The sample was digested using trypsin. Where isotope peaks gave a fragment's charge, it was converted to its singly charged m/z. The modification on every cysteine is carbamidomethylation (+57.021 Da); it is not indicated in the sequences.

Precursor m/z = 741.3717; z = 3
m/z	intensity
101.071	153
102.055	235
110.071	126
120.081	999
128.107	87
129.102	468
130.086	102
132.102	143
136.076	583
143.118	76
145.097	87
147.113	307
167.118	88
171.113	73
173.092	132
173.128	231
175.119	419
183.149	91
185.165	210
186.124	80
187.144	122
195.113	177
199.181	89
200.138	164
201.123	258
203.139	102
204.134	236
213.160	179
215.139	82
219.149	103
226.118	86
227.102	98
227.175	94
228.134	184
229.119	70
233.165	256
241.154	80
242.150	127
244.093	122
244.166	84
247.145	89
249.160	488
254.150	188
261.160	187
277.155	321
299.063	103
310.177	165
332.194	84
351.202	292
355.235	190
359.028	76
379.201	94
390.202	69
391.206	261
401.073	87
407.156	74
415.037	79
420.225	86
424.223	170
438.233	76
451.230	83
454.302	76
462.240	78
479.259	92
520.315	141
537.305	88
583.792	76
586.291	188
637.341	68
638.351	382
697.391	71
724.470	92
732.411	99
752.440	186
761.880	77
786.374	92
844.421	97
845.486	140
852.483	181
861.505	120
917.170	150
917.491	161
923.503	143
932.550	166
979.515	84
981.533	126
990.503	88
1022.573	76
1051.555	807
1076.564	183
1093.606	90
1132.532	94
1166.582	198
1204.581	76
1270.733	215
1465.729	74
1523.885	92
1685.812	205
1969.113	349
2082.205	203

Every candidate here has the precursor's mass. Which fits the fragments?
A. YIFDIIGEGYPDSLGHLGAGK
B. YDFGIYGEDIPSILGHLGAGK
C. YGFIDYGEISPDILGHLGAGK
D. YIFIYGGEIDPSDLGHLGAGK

Option D. b and y ions matched in the spectrum: 7 for A, 4 for B, 4 for C and 13 for D.

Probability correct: 90%
Annotation: 102.055: immonium E, 110.071: immonium H, 120.081: immonium F, 129.102: y1-H2O, 130.086: y1-NH3, 136.076: immonium Y, 147.113: y1, 186.124: y2-H2O, 204.134: y2, 242.150: internal LGA, 244.093: internal GGE, 249.160: a2, 277.155: b2, 332.194: y4, 407.156: internal YGGE, 424.223: b3, 537.305: b4, 583.792: y12²⁺, 752.440: y8, 761.880: y16²⁺, 1051.555: y11, 1166.582: y12, 1465.729: y15, 1685.812: y17